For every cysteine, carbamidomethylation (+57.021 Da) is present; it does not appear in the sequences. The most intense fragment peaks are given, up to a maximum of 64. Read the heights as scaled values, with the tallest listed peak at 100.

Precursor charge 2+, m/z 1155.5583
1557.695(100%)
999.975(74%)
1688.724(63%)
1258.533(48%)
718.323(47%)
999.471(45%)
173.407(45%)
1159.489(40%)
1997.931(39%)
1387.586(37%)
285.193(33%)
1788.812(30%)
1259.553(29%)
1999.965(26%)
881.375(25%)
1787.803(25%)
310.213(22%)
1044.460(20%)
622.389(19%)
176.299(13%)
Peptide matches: {"AAGLPIVMGLEVDYYPEAMDR": "99%"}
PTMs: none; Monoisotopic mass: 2309.1072 Da; Share of listed intensity explained: 81%; Bonds covered: 10 of 20; Source protein: Histidinol-phosphatase (FEAC_18500, A0A0D8FTC4); Position in protein: 96-116; Protein's organism: Ferrimicrobium acidiphilum; Measured neutral mass: 2309.102 Da; Order not fixed by the main ion series: A1-L4, P5-I6, G9-L10, P16-R21
Identified fragments: {"310.21": "internal-PIV", "622.39": "b7", "718.32": "y6", "881.38": "y7", "999.47": "y17(2+)", "999.98": "y17(2+) M+1", "1044.46": "y8", "1159.49": "y9", "1258.53": "y10", "1387.59": "y11", "1557.70": "y13", "1688.72": "y14", "1787.80": "y15", "1788.81": "y15 M+1", "1997.93": "y17"}

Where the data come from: The sample is from Ferrimicrobium acidiphilum DSM 19497. Experimental condition: strain: DSM 19497; material: cells. The proteins were cleaved with trypsin. Acquired on Orbitrap Fusion with HCD.